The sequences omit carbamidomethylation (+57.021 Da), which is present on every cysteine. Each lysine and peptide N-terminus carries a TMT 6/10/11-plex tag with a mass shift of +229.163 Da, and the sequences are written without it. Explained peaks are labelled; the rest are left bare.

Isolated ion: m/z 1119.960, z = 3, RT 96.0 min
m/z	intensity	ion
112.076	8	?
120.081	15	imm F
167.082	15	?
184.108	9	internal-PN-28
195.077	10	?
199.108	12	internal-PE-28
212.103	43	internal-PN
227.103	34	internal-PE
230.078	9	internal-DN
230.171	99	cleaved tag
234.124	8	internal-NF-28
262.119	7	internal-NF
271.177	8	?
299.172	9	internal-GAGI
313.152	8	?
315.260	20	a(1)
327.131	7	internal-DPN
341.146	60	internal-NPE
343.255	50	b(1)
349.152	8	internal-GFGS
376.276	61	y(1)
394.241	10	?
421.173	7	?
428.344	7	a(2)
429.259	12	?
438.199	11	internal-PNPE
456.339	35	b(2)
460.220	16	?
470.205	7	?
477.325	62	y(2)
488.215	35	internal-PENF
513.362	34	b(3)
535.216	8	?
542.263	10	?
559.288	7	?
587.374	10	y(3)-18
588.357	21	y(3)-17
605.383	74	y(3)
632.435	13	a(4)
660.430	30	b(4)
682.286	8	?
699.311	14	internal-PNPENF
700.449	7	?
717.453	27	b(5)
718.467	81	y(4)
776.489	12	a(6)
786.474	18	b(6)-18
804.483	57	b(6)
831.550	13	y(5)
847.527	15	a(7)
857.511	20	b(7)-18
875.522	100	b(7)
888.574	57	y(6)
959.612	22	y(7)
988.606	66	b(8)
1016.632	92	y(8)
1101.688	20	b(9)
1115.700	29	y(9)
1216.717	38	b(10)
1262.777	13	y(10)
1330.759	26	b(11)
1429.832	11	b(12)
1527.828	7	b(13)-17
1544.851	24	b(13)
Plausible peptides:
- LLGFGSALLDNVDPNPENFVGAGIIQTK - 99%
Mods: only the fixed ones
Theoretical neutral mass: 3356.8386 Da
Matched intensity: 92%
Bonds covered: 23 of 27
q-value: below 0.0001

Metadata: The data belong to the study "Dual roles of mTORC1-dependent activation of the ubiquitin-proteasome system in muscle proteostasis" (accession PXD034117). Material from Mus musculus was analysed. Recorded for this sample: material: skeletal muscle. Cleaved with trypsin. Spectrometer: Q Exactive HF.